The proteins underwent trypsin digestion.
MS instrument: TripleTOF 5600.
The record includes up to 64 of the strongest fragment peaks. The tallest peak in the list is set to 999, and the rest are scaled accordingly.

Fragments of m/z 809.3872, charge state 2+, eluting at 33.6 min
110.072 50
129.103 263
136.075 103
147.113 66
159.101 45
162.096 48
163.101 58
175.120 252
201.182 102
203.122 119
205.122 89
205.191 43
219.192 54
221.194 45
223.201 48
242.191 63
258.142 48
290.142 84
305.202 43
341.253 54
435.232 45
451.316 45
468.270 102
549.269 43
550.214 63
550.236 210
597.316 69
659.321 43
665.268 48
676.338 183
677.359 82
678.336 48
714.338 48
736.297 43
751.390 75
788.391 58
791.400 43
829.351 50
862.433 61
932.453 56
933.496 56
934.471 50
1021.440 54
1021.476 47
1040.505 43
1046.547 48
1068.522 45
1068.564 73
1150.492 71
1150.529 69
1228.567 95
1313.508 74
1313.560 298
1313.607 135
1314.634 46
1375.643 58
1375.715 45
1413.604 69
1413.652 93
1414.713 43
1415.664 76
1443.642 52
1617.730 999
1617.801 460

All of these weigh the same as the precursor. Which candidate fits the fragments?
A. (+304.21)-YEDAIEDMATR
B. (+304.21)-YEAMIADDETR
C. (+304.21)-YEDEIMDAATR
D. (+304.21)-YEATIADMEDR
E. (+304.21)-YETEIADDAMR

D - (+304.21)-YEATIADMEDR. Matches (b and y ions) = 6 for A, 6 for B, 6 for C, 11 for D and 6 for E.

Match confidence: confident, 99%
Assigned peaks:
y1: 175.12
y2: 290.14
y4: 550.24
y5: 665.27
y6: 736.30
y9: 1021.48
y10: 1150.49
b1: 468.27
b2: 597.32
b7: 1068.56
b10: 1443.64
b4-18: 751.39
a10: 1415.66
immonium Y: 136.08